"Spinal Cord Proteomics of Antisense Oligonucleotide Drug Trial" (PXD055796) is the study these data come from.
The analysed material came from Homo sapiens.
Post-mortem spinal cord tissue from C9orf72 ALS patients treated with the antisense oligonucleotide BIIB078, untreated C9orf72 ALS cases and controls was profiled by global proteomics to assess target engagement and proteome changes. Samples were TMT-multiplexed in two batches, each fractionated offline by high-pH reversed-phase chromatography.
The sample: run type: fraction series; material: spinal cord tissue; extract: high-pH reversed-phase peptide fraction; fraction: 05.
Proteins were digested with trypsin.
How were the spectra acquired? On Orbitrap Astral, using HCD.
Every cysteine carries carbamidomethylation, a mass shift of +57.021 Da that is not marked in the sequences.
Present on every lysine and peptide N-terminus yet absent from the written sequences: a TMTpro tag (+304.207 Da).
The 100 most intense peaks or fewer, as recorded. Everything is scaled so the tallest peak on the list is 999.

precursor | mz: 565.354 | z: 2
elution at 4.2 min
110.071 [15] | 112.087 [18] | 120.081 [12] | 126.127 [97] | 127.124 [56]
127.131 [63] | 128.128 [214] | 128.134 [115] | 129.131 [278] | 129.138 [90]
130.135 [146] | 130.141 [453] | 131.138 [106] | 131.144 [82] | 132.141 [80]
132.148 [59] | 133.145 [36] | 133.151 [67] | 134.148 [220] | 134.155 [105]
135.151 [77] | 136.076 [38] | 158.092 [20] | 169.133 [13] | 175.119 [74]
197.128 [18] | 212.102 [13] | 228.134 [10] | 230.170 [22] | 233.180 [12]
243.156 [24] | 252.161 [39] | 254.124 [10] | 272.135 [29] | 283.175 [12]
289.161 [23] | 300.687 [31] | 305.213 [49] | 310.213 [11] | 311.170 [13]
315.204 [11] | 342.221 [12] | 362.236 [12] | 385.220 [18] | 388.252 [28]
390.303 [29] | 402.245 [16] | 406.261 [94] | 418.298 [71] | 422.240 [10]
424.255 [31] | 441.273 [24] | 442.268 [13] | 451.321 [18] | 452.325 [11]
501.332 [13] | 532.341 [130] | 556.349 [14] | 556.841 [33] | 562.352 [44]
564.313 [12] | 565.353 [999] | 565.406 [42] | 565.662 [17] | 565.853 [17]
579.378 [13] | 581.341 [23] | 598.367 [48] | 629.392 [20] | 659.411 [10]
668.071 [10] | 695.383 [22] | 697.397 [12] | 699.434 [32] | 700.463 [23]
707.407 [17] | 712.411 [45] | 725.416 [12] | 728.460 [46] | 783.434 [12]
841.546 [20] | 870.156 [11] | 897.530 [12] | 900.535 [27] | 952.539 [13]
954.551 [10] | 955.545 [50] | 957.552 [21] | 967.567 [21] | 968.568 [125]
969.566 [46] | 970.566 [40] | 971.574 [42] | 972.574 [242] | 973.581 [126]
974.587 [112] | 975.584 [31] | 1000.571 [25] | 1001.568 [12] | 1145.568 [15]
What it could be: {"LNPVLNR": "high"}
Mods: only the fixed ones
Elemental formula: C44[13C]7H89N13[15N]2O13
Share of listed intensity explained: 71%
Cleavages seen: 6 of 6
Protein: Cytoplasmic dynein 1 heavy chain 1 (DYNC1H1, Q14204)
Location: 3645-3651
Cleavage: one end was not made by the enzyme
Fragment matches: 112.09 immonium R-NH3 | 126.13 reporter | 127.12 reporter | 127.13 reporter | 128.13 reporter | 128.13 reporter | 129.13 reporter | 129.14 reporter | 130.14 reporter | 130.14 reporter | 131.14 reporter | 131.14 reporter | 132.14 reporter | 132.15 reporter | 133.15 reporter | 133.15 reporter | 134.15 reporter | 134.16 reporter | 135.15 reporter | 158.09 y1-NH3 | 175.12 y1 | 272.14 y2-NH3 | 289.16 y2 | 305.21 intact tag | 310.21 PVL internal | 311.17 NPV internal | 385.22 y3-NH3 | 390.30 a1 | 402.25 y3 | 418.30 b1 | 424.26 NPVL internal | 532.34 b2 | 556.35 p-H2O++ | 556.84 p-NH3++ | 565.35 p++ | 565.85 p++ isotope | 581.34 y5-NH3 | 598.37 y5 | 629.39 b3 | 695.38 y6-NH3 | 700.46 a4 | 712.41 y6 | 728.46 b4 | 841.55 b5